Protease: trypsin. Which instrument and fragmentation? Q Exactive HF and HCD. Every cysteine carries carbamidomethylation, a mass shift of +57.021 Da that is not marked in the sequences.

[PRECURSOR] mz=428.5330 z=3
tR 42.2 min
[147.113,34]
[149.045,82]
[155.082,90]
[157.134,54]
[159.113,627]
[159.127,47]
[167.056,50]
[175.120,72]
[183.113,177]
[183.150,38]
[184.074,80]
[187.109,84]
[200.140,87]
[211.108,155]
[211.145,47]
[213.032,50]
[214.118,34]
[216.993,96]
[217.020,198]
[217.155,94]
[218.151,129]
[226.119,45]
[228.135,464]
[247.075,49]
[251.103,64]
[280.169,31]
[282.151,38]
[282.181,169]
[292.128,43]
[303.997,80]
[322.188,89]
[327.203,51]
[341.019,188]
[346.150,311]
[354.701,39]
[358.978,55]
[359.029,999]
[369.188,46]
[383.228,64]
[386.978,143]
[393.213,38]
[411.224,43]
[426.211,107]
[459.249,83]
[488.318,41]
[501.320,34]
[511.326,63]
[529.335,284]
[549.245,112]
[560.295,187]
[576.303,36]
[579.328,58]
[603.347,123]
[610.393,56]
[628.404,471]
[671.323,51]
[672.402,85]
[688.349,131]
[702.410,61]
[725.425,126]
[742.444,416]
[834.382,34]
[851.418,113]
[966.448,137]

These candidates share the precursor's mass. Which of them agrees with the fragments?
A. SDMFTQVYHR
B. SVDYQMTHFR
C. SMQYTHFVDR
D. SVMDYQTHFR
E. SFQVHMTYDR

The answer is D.

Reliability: very high, 99%
Marked peaks:
- a2+, 159.113
- y4+, 560.295
- y7+, 966.448
- y5+, 688.349
- y6+, 851.418
- y8++, 549.245
- y6++, 426.211
- y2+, 322.188
- b2+, 187.109
- y3+, 459.249
- y1+, 175.120
- y5-NH3+, 671.323
- y6-NH3+, 834.382
Probable co-eluting peptide: LNVTPLAK (2+), giving y1+ 147.113, y2+ 218.151, b2+ 228.135, b3+ 327.203, y5+ 529.335, y6+ 628.404, y7+ 742.444